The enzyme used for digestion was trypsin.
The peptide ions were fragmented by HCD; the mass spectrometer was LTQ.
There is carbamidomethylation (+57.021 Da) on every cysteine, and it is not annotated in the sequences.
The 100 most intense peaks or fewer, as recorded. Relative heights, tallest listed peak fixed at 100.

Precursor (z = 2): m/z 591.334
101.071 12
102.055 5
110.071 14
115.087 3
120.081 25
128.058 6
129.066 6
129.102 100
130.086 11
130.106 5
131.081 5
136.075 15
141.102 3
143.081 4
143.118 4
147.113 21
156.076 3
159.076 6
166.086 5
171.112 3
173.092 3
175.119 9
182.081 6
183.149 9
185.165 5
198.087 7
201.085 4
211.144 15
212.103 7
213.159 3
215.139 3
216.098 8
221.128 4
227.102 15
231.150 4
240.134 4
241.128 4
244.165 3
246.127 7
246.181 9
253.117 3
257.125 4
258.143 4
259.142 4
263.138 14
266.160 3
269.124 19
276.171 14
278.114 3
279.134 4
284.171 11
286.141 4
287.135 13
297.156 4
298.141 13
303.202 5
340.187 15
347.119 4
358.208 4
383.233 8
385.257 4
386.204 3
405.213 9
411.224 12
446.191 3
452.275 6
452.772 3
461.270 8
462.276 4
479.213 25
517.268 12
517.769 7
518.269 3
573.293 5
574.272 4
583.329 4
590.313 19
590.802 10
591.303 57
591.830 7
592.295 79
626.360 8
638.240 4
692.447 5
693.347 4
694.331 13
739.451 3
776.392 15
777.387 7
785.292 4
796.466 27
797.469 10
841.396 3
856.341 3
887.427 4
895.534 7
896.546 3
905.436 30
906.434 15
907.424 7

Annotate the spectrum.
y(1) at 147.113, y(2) at 284.171, y(6) at 626.360, y(7) at 739.451, y(8) at 796.466, y(9) at 895.534, b(2) at 129.066, b(3) at 216.098, b(4) at 287.135, b(5) at 386.204, y(1)-18 at 129.102, y(1)-17 at 130.086, y(2)-18 at 266.160, b(3)-18 at 198.087, b(4)-18 at 269.124, a(2) at 101.071, a(4) at 259.142, a(5) at 358.208, SAV-18 internal at 240.134, SAV internal at 258.143, imm(H) at 110.071, y(1)-18 iso1 at 130.106, y(8) iso1 at 797.469, y(9) iso1 at 896.546

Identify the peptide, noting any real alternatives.
GASAVGLTAAVHK (secure)

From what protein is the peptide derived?
DNA replication licensing factor MCM2 (MCM2, Q9LPD9), residues 576 to 588; the same sequence is also encoded elsewhere (other genes: 2).